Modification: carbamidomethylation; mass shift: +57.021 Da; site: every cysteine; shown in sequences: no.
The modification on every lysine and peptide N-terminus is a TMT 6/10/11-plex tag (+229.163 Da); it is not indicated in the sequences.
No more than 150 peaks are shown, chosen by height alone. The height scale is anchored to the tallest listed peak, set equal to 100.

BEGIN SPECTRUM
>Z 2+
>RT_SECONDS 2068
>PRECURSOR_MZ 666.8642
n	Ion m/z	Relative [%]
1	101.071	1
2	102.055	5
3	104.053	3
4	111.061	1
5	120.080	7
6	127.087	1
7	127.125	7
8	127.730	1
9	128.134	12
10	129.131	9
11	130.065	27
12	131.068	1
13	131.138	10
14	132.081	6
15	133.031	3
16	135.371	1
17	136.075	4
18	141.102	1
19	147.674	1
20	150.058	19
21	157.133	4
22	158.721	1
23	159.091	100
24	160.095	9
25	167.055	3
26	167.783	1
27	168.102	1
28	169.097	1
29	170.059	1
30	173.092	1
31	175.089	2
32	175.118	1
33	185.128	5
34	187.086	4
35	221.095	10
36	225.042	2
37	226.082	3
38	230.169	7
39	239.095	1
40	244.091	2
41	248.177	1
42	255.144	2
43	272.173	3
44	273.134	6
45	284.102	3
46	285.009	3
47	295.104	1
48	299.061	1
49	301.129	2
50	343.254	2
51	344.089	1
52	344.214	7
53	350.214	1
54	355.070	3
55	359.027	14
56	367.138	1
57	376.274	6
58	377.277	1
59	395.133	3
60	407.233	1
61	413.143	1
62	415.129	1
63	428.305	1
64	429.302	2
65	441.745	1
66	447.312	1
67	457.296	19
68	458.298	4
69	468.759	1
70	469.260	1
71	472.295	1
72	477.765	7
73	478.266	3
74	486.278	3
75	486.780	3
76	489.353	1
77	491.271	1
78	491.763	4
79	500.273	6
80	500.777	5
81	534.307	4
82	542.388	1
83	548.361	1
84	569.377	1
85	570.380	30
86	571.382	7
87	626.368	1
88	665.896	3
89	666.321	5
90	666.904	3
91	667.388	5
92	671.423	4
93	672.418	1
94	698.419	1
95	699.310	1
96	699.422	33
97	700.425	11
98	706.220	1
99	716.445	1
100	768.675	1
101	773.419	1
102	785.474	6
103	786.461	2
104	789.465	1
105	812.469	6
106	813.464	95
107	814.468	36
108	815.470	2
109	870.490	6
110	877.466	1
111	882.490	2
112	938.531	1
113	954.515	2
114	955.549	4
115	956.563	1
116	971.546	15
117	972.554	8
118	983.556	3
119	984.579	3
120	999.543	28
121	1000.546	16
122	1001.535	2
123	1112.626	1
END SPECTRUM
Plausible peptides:
  NLLENWIAM | 99%
Theoretical neutral mass: 1331.7110 Da | Precursor error: +2.1 ppm | Bond coverage: 8 of 8 | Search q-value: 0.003 | Source protein: Anthranilate phosphoribosyltransferase (trpD, A0A3T1CIY9) | Position in protein: 320-328 | Taxon: Qipengyuania flava | Observed mass: 1331.714 Da | Cleavage: one end was not made by the enzyme
Peak annotations: 159.091 is imm(W), 813.464 is b5, 814.468 is b5 iso1, 699.422 is b4, 570.380 is b3, 999.543 is b6, 150.058 is y1, 457.296 is b2, 1000.546 is b6 iso1, 971.546 is a6, 128.134 is reporter ion, 700.425 is b4 iso1, 221.095 is y2, 131.138 is reporter ion, 160.095 is imm(W) iso1, 129.131 is reporter ion, 972.554 is a6 iso1, 127.125 is reporter ion, 571.382 is b3 iso1, 344.214 is b1, 230.169 is intact tag, 785.474 is a5, 273.134 is internal NW-CO, 185.128 is internal IA, 102.055 is imm(E), 458.298 is b2 iso1, 157.133 is internal IA-CO, 671.423 is a4, 226.082 is internal EN-H2O, 104.053 is imm(M), 244.091 is internal EN, 429.302 is a2, 301.129 is internal NW, 815.470 is b5 iso2, 1112.626 is b7, 542.388 is a3

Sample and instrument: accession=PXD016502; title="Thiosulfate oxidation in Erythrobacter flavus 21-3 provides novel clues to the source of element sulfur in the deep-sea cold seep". The sample is from Qipengyuania flava. Experimental condition: strain: 21-3; genome: CP032228; material: cells; genotype: wild type; medium: 2216E marine broth in artificial seawater. The enzyme used for digestion was trypsin. MS instrument: Q Exactive Plus | fragmentation: HCD.